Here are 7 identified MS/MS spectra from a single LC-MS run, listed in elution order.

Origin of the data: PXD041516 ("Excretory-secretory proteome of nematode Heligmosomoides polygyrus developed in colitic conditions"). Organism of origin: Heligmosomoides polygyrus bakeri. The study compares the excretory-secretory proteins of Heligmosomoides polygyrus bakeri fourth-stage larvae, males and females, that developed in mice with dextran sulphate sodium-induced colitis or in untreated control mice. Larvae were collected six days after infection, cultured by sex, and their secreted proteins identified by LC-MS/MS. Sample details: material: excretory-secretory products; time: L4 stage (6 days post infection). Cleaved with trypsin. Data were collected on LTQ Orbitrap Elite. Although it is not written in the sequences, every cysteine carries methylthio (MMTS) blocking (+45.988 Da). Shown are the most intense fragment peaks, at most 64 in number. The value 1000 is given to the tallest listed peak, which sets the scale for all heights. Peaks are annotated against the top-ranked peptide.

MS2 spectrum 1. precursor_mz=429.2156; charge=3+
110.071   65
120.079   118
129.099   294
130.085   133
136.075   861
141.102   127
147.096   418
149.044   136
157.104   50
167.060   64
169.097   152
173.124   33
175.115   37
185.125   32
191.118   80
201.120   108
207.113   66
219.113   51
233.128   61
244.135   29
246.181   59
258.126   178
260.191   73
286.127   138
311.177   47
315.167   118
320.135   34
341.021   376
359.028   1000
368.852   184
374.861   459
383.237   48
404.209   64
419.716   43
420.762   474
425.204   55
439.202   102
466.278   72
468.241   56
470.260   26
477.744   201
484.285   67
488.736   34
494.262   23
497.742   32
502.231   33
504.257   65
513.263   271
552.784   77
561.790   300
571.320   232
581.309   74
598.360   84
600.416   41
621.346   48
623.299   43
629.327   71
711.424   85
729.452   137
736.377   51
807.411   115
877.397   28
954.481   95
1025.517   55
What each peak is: 136.075 [Imm-Y]; 374.861 [y10 3+]; 561.790 [y10 2+]; 513.263 [y9 2+]; 477.744 [y8 2+]; 130.085 [y1-NH3]; 120.079 [Imm-F]; 807.411 [y7]; 954.481 [y8]; 552.784 [y10-H2O 2+]; 466.278 [y4-H2O]; 484.285 [y4]; 504.257 [y9-H2O 2+]; 110.071 [Imm-H]; 404.209 [y7 2+]; 233.128 [a2]; 246.181 [y2]; 1025.517 [y9]; 736.377 [y6]; 383.237 [y3]; 621.346 [y5]; 311.177 [y5 2+]; 502.231 [internal PAFAD]
Call: YPAFADHTHVK
Confidence: very high
Modified residues: none
Formula: C60H84N16O16
Bonds covered: 9 of 10
Residues the ladder does not order: V10-K11

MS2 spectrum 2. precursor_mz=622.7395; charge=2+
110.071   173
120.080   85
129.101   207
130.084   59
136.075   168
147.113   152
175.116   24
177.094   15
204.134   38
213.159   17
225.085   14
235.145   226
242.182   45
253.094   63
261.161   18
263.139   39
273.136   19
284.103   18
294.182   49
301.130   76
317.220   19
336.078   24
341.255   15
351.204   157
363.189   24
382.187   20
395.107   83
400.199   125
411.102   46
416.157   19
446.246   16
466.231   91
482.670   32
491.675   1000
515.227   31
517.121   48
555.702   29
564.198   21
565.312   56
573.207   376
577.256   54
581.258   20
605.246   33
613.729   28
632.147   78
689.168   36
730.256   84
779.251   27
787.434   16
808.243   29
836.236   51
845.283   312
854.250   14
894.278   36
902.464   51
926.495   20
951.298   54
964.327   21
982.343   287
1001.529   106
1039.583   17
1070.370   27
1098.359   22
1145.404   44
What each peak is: 491.675 [y8 2+]; 573.207 [y9 2+]; 845.283 [y7]; 982.343 [y8]; 235.145 [a2]; 129.101 [y1-H2O]; 110.071 [Imm-H]; 136.075 [Imm-Y]; 351.204 [y3]; 147.113 [y1]; 400.199 [b3]; 466.231 [y4]; 120.080 [Imm-F]; 730.256 [y6]; 301.130 [internal YH]; 253.094 [internal HD]; 130.084 [y1-NH3]; 951.298 [b8]; 294.182 [y2]; 517.121 [internal HDCD]; 1145.404 [y9]; 263.139 [b2]; 894.278 [b7]; 482.670 [y8-H2O 2+]; 515.227 [b4]; 613.729 [precursor-H2O 2+]; 779.251 [b6]; 1070.370 [a9]; 1098.359 [b9]; 564.198 [y9-H2O 2+]; 964.327 [y8-H2O]; 382.187 [b3-H2O]; 581.258 [y5]; 273.136 [internal YH-CO]; 416.157 [internal YHD]
Call: VYHDCDDGFK
Confidence: very high
Modified residues: only the fixed ones
Formula: C53H73N13O18S2
Bonds covered: 9 of 9
Residues the ladder does not order: none

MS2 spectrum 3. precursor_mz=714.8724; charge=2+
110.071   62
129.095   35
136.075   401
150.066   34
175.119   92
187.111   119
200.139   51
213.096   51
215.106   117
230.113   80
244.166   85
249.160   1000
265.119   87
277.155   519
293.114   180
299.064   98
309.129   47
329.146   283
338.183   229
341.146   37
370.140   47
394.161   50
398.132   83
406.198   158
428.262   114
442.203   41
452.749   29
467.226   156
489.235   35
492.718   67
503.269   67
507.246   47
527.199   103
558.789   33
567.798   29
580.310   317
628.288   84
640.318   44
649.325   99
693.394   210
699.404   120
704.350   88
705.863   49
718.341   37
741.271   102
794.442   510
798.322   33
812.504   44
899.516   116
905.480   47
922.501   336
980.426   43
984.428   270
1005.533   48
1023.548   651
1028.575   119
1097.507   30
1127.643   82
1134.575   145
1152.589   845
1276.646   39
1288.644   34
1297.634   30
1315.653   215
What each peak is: 249.160 [a2]; 1152.589 [y9]; 1023.548 [y8]; 277.155 [b2]; 794.442 [y6]; 136.075 [Imm-Y]; 922.501 [y7]; 580.310 [y4]; 338.183 [y2]; 1315.653 [y10]; 693.394 [y5]; 293.114 [internal YE]; 406.198 [b3]; 467.226 [y3]; 1134.575 [y9-H2O]; 649.325 [y10-H2O 2+]; 175.119 [y1]; 265.119 [internal YE-CO]; 230.113 [internal TQ]; 503.269 [y8-H2O 2+]; 394.161 [internal YET]; 705.863 [precursor-H2O 2+]; 1005.533 [y8-H2O]; 905.480 [y7-NH3]; 507.246 [b4]; 718.341 [b6-H2O]; 489.235 [b4-H2O]; 1297.634 [y10-H2O]; 567.798 [y9-H2O 2+]; 452.749 [y7-H2O 2+]
Call: IYETQTILEYR
Confidence: very high
Modified residues: none
Formula: C65H101N15O21
Bonds covered: 10 of 10
Residues the ladder does not order: none

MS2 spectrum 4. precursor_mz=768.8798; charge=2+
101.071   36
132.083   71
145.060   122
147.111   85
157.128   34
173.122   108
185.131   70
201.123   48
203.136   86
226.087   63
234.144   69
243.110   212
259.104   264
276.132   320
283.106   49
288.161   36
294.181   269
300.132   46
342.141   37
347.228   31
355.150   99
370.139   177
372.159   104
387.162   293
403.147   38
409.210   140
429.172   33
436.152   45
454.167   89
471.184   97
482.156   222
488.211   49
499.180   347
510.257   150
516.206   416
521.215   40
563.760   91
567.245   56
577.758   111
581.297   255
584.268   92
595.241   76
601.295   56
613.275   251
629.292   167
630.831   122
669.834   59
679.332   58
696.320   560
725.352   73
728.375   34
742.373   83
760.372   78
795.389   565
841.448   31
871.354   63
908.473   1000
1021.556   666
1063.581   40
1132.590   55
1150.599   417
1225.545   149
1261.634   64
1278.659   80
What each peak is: 908.473 [y8]; 1021.556 [y9]; 795.389 [y7]; 696.320 [y6]; 1150.599 [y10]; 516.206 [b5]; 499.180 [b5-NH3]; 387.162 [b4]; 294.181 [y2]; 259.104 [b3]; 581.297 [y5]; 243.110 [internal NQ]; 370.139 [b4-NH3]; 629.292 [b6]; 510.257 [y4]; 409.210 [y3]; 630.831 [y11-H2O 2+]; 145.060 [b2]; 147.111 [y1]; 742.373 [b7]; 1278.659 [y11]; 760.372 [precursor-NH3 2+]; 1261.634 [y11-NH3]; 601.295 [a6]; 1132.590 [y10-H2O]; 488.211 [a5]; 300.132 [internal GNQ]; 403.147 [internal DATD]; 101.071 [Imm-Q]; 429.172 [internal GNQE]; 841.448 [b8]
Call: SGNQEILVDATDFK
Confidence: very high
Modified residues: none
Formula: C66H105N17O25
Bonds covered: 12 of 13
Residues the ladder does not order: S1-G2

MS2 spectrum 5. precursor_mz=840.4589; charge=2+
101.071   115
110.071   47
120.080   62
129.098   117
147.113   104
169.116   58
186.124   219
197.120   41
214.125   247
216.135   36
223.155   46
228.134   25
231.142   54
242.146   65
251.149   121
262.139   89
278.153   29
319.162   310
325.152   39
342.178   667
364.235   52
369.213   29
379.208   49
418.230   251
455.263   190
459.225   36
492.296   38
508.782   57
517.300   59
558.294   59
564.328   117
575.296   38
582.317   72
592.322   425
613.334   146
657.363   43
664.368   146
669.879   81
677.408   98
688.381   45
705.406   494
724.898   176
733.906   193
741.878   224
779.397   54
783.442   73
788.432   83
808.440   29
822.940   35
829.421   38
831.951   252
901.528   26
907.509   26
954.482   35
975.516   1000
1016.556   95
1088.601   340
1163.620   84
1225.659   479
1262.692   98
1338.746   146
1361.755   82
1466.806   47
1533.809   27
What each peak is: 975.516 [y9]; 342.178 [b3]; 705.406 [b6]; 1225.659 [y11]; 592.322 [b5]; 1088.601 [y10]; 319.162 [y3]; 831.951 [precursor-NH3 2+]; 418.230 [y4]; 186.124 [a2]; 733.906 [y13 2+]; 455.263 [b4]; 724.898 [y13-H2O 2+]; 613.334 [y11 2+]; 664.368 [y6]; 1338.746 [y12]; 251.149 [internal IH]; 564.328 [a5]; 101.071 [Imm-Q]; 147.113 [y1]; 1262.692 [b11]; 677.408 [a6]; 1016.556 [b9]; 262.139 [y2]; 1163.620 [b10]; 1361.755 [b12]; 669.879 [y12 2+]; 783.442 [y14 2+]; 582.317 [b10 2+]; 120.080 [Imm-F]; 517.300 [y5]; 558.294 [internal PVDFV]; 508.782 [b9 2+]; 779.397 [y7]; 364.235 [internal IHL]; 379.208 [internal QIH]; 110.071 [Imm-H]; 1466.806 [y13]; 223.155 [internal IH-CO]; 688.381 [b6-NH3]; 657.363 [internal PVDFVV]; 325.152 [b3-NH3]; 492.296 [internal QIHL]; 575.296 [b5-NH3]; 459.225 [internal PVDF]; 1533.809 [b14]; 901.528 [b8]; 228.134 [internal VQ]
Call: NVQIHLPVDFVVGDK
Confidence: very high
Modified residues: none
Formula: C77H122N20O22
Bonds covered: 13 of 14
Residues the ladder does not order: P7-V8

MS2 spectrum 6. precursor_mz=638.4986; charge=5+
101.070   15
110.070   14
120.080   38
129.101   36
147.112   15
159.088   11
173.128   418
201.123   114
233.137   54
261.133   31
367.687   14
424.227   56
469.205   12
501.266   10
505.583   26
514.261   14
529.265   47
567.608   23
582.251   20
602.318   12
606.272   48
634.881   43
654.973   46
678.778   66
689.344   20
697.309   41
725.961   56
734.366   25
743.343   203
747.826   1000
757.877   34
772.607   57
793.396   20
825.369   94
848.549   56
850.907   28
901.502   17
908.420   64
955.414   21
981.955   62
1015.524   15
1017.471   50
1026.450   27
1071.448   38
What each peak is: 173.128 [a2]; 201.123 [b2]; 908.420 [y17 2+]; 981.955 [y18 2+]; 424.227 [y8 2+]; 1017.471 [y19 2+]; 606.272 [y6]; 529.265 [y15 3+]; 654.973 [y18 3+]; 120.080 [Imm-F]; 129.101 [y1-H2O]; 757.877 [y14 2+]; 850.907 [y16 2+]; 505.583 [y14 3+]; 734.366 [y7]; 567.608 [y16 3+]; 689.344 [y13 2+]; 793.396 [y15 2+]; 101.070 [Imm-Q]; 147.112 [y1]; 110.070 [Imm-H]; 367.687 [y7 2+]
Call: TVSDLEHSASQAFDDAHQTATELKDEASGK
Confidence: high
Modified residues: none
Formula: C132H206N38O54
Bonds covered: 12 of 29
Residues the ladder does not order: T1-V2, S3-Q11, Q18-E22, D25-G29

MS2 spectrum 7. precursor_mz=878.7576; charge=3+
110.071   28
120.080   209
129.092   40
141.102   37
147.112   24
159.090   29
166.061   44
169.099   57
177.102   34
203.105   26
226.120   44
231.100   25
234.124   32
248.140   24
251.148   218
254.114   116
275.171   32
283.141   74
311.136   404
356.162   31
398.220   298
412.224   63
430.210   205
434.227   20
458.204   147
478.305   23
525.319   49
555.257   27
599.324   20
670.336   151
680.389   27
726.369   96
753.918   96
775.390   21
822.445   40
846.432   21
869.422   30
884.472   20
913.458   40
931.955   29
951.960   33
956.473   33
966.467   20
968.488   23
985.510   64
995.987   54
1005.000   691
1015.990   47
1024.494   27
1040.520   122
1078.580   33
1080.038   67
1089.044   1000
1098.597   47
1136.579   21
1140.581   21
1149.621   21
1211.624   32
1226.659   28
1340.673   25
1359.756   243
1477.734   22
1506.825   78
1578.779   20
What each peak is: 1089.044 [y19 2+]; 1005.000 [y17 2+]; 311.136 [b4]; 120.080 [Imm-F]; 430.210 [a5]; 458.204 [b5]; 1040.520 [y18 2+]; 254.114 [b3]; 283.141 [a4]; 1080.038 [y19-H2O 2+]; 169.099 [internal PA]; 995.987 [y17-H2O 2+]; 525.319 [y4]; 226.120 [a3]; 913.458 [y7]; 141.102 [internal PA-CO]; 956.473 [y16 2+]; 275.171 [y2]; 1211.624 [y10]; 159.090 [Imm-W]; 110.071 [Imm-H]; 1024.494 [y8-NH3]; 555.257 [b6]; 1340.673 [y11]; 147.112 [y1]; 1477.734 [y12]; 1140.581 [y9]; 846.432 [y14 2+]; 599.324 [internal PAPGYL]; 1578.779 [y13]
Call: (-17.03)-QAAGFPAPGYLTHEAVQWSDIHQK
Confidence: high
Modified residues: cyclisation to pyroglutamate on the N-terminus
Formula: C121H172N32O35
Bonds covered: 16 of 23
Residues the ladder does not order: Q1-A3, G9-Y10, V16-Q17, W18-D20, I21-H22